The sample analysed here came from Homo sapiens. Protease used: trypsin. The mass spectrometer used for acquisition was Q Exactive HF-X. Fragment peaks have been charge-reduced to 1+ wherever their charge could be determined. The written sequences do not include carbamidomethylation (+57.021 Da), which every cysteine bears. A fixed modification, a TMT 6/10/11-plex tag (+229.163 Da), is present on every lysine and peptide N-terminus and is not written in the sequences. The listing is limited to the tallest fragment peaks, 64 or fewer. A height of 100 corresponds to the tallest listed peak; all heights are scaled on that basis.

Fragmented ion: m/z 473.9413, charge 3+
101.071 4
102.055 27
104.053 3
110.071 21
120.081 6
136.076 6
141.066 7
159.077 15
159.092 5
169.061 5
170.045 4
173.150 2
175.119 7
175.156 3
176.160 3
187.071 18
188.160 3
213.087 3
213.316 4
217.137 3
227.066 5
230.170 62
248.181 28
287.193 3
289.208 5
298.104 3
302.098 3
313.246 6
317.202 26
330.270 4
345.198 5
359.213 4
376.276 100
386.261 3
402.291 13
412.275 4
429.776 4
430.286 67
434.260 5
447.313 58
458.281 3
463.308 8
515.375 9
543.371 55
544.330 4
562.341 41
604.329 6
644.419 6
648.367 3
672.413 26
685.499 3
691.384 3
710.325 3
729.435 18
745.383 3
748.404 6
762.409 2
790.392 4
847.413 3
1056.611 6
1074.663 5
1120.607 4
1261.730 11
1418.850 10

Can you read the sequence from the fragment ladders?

For the precursor at m/z 473.9413 in charge state 3+, the neutral mass is 1418.802 Da.

y ladder as read from the C-terminus, with water plus a proton (19.018) as the base:
y1 376.276: +357.258 = K(+229.16)
y2 447.313: +71.037 = A
y3 562.341: +115.028 = D
y4 691.384: +129.043 = a mass that would fit E
y5 748.404: +57.020 = G
Gap between the last y ion and the whole peptide (MH+): 671.41 = a gap that this step does not resolve

Reading the b ions from the N-terminus, with a proton (1.007) as the start:
b1 317.202: +316.195 = S with the terminal +229.16
b2 430.286: +113.084 = L/I
b3 543.371: +113.085 = L/I
b4 672.413: +129.042 = E
b5 729.435: +57.022 = G

What the steps support is SLLEG<129.043>DAK; they leave the rest open. L is written for L/I.

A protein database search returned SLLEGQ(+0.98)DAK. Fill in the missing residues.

129.043 = Q(+0.98) (calculated 129.043)
Total: 1418.802 Da calculated, 1418.802 Da from the precursor.

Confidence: firm
Labelled peaks: 102.055: imm. E, 159.077: int. EG-CO, 169.061: int. EG-H2O, 187.071: int. EG, 230.170: intact tag, 289.208: a1, 302.098: int. GQ(+0.98)D, 317.202: b1, 376.276: y1, 402.291: a2, 412.275: b2-H2O, 430.286: b2, 447.313: y2, 515.375: a3, 543.371: b3, 544.330: y3-H2O, 562.341: y3, 644.419: a4, 672.413: b4, 691.384: y4, 729.435: b5, 748.404: y5